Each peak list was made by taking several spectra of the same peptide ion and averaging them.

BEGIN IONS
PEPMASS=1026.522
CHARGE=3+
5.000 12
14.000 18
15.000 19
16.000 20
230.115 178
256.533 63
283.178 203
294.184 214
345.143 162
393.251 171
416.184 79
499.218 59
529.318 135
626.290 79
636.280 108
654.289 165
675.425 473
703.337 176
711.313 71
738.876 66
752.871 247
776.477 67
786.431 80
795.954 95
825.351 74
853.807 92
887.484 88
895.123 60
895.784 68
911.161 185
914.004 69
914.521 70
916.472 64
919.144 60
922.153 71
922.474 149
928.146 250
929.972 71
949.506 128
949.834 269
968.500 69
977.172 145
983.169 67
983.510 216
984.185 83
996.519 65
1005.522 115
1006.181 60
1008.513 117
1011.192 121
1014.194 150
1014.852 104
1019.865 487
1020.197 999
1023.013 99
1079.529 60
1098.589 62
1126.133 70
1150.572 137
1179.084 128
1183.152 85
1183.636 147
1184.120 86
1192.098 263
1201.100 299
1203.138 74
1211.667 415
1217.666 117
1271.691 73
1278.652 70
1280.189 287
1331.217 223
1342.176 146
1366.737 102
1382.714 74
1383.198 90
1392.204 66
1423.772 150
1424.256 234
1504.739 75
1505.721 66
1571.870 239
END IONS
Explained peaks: 230.115 b(2), 283.178 int. PGK, 294.184 y(2), 345.143 b(3), 393.251 y(3), 416.184 b(4), 499.218 b(5)-H2O, 529.318 int. PGKVF, 626.290 a(6), 636.280 b(6)-H2O, 654.289 b(6), 675.425 y(6), 703.337 b(13)++, 711.313 b(7), 752.871 b(14)++, 825.351 b(8), 929.972 b(18)++, 1079.529 b(21)++, 1504.739 b(14), 1505.721 b(14) iso1
Best hit: TQDATHGNSLSHRVPGSIGQNQT[+15.9949]PGKVFK, very strong
Molecular formula: C130H209N43O44
Theoretical neutral mass: 3076.5439 Da
Matched intensity: 25%
Cleavages seen: 13 of 28
Order not shown by the fragments: T1-Q2, T5-H6, S9-R13, P15-I18, G19-N21, Q22-T23, P24-K26, F28-K29

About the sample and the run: Sample from Escherichia coli. Acquired with HCD fragmentation.